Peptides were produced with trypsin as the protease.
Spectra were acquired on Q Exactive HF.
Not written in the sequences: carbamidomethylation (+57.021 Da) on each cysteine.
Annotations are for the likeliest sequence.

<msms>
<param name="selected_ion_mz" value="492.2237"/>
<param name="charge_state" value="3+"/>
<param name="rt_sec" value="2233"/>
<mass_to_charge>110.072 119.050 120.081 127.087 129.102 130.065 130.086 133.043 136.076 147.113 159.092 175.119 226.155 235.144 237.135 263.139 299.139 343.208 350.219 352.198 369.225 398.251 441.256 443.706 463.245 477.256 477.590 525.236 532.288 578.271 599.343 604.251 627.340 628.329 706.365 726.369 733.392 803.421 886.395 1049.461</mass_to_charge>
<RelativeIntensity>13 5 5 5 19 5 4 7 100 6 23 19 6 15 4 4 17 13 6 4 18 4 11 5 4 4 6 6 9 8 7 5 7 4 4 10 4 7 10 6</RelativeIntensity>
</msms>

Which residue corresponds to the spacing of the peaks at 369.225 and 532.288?
The peaks are 163.063 apart, matching tyrosine (Y) with residue mass 163.063.

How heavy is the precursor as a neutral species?
It is 1473.649 Da, since (m/z − 1.00728) × 3 gives that value.

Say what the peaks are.
175.119 (y1 +R); 369.225 (y3 +PP); 532.288 (y4 +Y); 726.369 (y6 +GH); 886.395 (y7 +C); 443.706 (y7 2+); 1049.461 (y8 +Y); 525.236 (y8 2+); 352.198 (y3-NH3); 299.139 (a2); 235.144 (int. YV-CO); 263.139 (int. YV); 110.072 (imm H); 133.043 (imm C(cam)); 136.076 (imm Y)

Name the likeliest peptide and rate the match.
YYVYCGHYPPR
ID confidence: 0.99

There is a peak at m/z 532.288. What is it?
Identity of m/z 532.288: y4 - the last 4 residues (YPPR), charge 1+.

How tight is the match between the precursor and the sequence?
With a calculated m/z of 492.2239, the error comes to -0.5 ppm.

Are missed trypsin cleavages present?
There are none.